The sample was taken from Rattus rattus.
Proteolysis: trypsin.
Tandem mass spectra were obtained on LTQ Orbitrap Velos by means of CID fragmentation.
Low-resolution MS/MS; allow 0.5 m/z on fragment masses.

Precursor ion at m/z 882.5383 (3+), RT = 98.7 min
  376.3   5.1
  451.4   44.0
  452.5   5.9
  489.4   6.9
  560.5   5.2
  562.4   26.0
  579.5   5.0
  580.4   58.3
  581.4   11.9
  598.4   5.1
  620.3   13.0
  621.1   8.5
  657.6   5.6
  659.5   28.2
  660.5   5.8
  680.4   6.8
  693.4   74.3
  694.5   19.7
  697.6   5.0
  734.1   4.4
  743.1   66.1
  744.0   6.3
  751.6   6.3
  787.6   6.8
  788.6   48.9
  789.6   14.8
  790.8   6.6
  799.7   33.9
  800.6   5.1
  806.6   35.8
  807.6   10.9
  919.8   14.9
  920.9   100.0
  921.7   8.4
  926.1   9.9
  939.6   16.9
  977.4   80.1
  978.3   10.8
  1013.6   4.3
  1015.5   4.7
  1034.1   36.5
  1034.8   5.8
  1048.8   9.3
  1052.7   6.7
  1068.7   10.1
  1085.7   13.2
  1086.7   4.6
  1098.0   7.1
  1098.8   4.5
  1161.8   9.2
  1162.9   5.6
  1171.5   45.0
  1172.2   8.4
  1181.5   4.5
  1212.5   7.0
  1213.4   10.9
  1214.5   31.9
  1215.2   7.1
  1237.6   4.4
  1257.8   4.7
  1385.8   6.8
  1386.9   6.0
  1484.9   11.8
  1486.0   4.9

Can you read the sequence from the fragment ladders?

The precursor at m/z 882.5383 with charge 3+ has a neutral mass of 2644.593 Da.

The y ladder begins at 19.018 (water plus a proton) and is read from the C-terminus:
y1 451.4: +432.4 = K(+304.21)
y2 580.4: +129.0 = E
y4 806.6: +226.2 = a mass that would fit E + P, or L/I + L/I
y5 919.8: +113.2 = L/I
y6 1048.8: +129.0 = E
y7 1161.8: +113.0 = L/I
Spacing between the final y ion and MH+: 1483.8 = a gap that this step does not resolve

Series: b; read from: N-terminus; start: a proton (1.007):
b1 376.3: +375.3 = A with the terminal +304.21
b2 489.4: +113.1 = L/I
b3 560.5: +71.1 = A
b4 659.5: +99.0 = V
b5 788.6: +129.1 = E
b ion 1085.7: +297.1 = a mass that would fit C(+57.02) + H
b ion 1257.8: +172.1 = a mass that would fit A + T, or D + G
b ion 1385.8: +128.0 = Q
b ion 1484.9: +99.1 = V

So far the sequence reads (itraq8)-ALAVE[gap 297.1][gap 172.1]QVLEL[gap 226.2]EK(itraq8), with masses in place of the unread parts. L stands for leucine or isoleucine, which have the same mass.

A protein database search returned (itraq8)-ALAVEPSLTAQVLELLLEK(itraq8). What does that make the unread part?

PSL accounts for the 297.1 gap (calc. 297.169).
TA accounts for the 172.1 gap (calc. 172.085).
LL accounts for the 226.2 gap (calc. 226.168).
Calculated mass 2644.588 Da; observed 2644.593 Da.

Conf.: confident, 99%
Annotated peaks: 451.4: y1, 580.4: y2, 806.6: y4, 919.8: y5, 1048.8: y6, 1161.8: y7, 376.3: b1, 489.4: b2, 560.5: b3, 659.5: b4, 788.6: b5, 1085.7: b8, 1257.8: b10, 1385.8: b11, 1484.9: b12, 743.1: b12++, 799.7: b13++, 920.9: b15++, 977.4: b16++, 1034.1: b17++, 562.4: y2-H2O, 1068.7: b8-NH3, 620.3: b10-H2O++, 734.1: b12-H2O++, 693.4: y3 or b11++, 452.5: y1 isotope, 581.4: y2 isotope, 660.5: b4 isotope, 807.6: y4 isotope, 1086.7: b8 isotope, 1162.9: y7 isotope, 1386.9: b11 isotope, 1486.0: b12 isotope